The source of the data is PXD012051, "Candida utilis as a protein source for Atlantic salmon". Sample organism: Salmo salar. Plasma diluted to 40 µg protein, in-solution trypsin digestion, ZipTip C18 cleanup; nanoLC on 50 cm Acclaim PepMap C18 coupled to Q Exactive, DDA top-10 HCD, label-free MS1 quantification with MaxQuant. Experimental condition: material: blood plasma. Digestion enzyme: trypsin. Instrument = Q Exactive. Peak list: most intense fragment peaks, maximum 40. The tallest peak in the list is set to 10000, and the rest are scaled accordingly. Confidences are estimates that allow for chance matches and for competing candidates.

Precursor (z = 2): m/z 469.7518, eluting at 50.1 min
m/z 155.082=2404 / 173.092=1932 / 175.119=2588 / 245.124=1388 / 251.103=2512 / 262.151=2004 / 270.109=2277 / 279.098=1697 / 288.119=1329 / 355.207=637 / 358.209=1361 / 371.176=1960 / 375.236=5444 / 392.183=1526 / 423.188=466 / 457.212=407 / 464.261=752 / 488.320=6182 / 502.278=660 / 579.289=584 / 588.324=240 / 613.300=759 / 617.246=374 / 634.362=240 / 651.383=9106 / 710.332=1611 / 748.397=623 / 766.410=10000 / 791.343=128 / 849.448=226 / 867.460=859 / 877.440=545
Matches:
1. ATDYLLSR (prob. 99%)
Modified residues: none; Chemical formula: C41H67N11O14; Calculated monoisotopic mass: 937.4869 Da; Precursor mass error: +2.3 ppm; Intensity explained: 85%; Bond coverage: 7 of 7; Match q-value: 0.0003; From protein: Complement C4 (LOC106573398, A0ABM3EVL7); Residues: 1173-1180; Precursor neutral mass: 937.489 Da
What each peak is:
175.12  y1 +R
262.15  y2 +S
375.24  y3 +L
488.32  y4 +L
651.38  y5 +Y
766.41  y6 +D
867.46  y7 +T
173.09  b2 +AT
288.12  b3 +D
245.12  y2-17
358.21  y3-17
634.36  y5-17
748.40  y6-18
849.45  y7-18
155.08  b2-18
270.11  b3-18
251.10  int DY-28
279.10  int DY
392.18  int DYL